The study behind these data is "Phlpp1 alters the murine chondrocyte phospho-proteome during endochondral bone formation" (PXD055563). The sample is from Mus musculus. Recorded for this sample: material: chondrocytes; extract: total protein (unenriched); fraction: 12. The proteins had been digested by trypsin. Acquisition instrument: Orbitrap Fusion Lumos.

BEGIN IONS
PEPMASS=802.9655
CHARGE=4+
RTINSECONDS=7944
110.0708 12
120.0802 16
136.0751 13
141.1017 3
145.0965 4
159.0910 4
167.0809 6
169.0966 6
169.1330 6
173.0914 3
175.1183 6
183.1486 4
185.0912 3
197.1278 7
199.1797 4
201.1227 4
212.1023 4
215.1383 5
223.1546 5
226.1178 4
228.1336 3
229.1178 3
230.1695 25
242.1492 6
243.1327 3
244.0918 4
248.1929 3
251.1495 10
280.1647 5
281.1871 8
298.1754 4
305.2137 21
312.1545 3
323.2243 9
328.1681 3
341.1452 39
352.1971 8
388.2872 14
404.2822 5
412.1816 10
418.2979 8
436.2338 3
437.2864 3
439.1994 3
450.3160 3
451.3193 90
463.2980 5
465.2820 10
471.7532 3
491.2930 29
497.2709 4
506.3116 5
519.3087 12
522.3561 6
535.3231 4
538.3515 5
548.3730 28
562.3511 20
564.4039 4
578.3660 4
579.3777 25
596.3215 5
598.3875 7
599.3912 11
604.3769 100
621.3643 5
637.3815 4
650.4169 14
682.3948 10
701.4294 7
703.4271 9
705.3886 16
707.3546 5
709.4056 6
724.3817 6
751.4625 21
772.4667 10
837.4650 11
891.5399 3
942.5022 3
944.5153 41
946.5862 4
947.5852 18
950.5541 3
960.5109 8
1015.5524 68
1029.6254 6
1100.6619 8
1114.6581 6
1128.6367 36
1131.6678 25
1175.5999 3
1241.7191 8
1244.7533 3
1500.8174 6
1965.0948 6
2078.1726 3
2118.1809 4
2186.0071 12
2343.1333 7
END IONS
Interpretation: [TMTpro]-WLPAGDALLQMITIHLPSPVTAQK[TMTpro]
Conf.: confident
Mods: a TMTpro tag on the N-terminus and a TMTpro tag on K24
Molecular formula: C136[13C]14H244N32[15N]4O38S
Monoisotopic mass: 3207.8339 Da
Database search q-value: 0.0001
Taxon: Mus musculus
Observed mass: 3207.833 Da
Residues whose order the peaks leave open: G5-D6, Q10-M11, I12-H15, P17-S18, P19-V20
Ions assigned:
* 110.0708 = Imm-H
* 141.1017 = int PA-CO
* 145.0965 = int TA-CO
* 159.0910 = Imm-W
* 167.0809 = int PS-H2O
* 169.0966 = int PA
* 169.1330 = int PV-CO
* 173.0914 = int TA
* 185.0912 = int PS
* 197.1278 = int PV
* 201.1227 = int VT
* 215.1383 = int IT
* 223.1546 = int IH-CO
* 226.1178 = int PAG
* 242.1492 = int LQ
* 244.0918 = int AGD
* 251.1495 = int IH
* 280.1647 = int LPS-H2O
* 298.1754 = int LPS
* 305.2137 = tag ion
* 341.1452 = int PAGD
* 352.1971 = int TIH
* 412.1816 = int PAGDA
* 451.3193 = y1
* 463.2980 = a1
* 465.2820 = int ITIH
* 491.2930 = b1
* 497.2709 = int PVTAQ
* 562.3511 = y2-NH3
* 579.3777 = y2
* 604.3769 = b2
* 650.4169 = y3
* 701.4294 = b3
* 751.4625 = y4
* 772.4667 = b4
* 944.5153 = b6
* 947.5852 = y6
* 1015.5524 = b7
* 1128.6367 = b8
* 1131.6678 = y8
* 1241.7191 = b9
* 1244.7533 = y9
* 1500.8174 = b11
* 1965.0948 = b15
* 2078.1726 = b16